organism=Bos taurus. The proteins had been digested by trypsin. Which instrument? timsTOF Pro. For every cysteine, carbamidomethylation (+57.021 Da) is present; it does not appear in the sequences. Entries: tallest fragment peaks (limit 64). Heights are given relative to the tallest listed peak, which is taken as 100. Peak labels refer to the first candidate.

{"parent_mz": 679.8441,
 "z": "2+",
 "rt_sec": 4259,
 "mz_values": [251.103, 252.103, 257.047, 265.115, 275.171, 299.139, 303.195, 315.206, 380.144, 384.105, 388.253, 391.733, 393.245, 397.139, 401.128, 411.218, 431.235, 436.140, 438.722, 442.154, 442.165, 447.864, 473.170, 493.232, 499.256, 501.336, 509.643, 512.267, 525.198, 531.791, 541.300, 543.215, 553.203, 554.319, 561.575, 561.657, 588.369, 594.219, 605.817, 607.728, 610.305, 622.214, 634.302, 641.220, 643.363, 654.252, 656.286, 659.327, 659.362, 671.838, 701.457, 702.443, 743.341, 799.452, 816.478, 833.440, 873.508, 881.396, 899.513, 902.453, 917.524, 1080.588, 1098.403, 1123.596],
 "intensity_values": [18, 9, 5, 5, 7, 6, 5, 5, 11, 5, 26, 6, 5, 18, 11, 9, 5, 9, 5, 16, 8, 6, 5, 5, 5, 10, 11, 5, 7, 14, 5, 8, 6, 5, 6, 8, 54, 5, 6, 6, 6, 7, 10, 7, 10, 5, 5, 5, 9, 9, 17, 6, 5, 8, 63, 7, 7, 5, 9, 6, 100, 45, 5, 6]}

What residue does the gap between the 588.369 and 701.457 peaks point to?
A gap of 113.088 fits leucine or isoleucine (L/I), residue mass 113.084.

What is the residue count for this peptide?
The peptide is 11 residues long.

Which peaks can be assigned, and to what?
251.103 (a2), 265.115 (internal YT), 275.171 (y2), 380.144 (internal YTD), 388.253 (y3), 442.165 (b3), 501.336 (y4), 525.198 (b4-18), 531.791 (y9-18^2+), 588.369 (y5), 701.457 (y6), 799.452 (y7-17), 816.478 (y7), 899.513 (y8-18), 917.524 (y8), 1080.588 (y9)

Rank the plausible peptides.
1. DYYTDLSILQK (99%)

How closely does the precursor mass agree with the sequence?
The calculated value is m/z 679.8456, and the resulting error is -2.1 ppm.

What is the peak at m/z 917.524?
m/z 917.524 represents y8, namely the last 8 residues (TDLSILQK), charge 1+.

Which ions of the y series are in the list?
y2, y3, y4, y5, y6, y7, y8 and y9.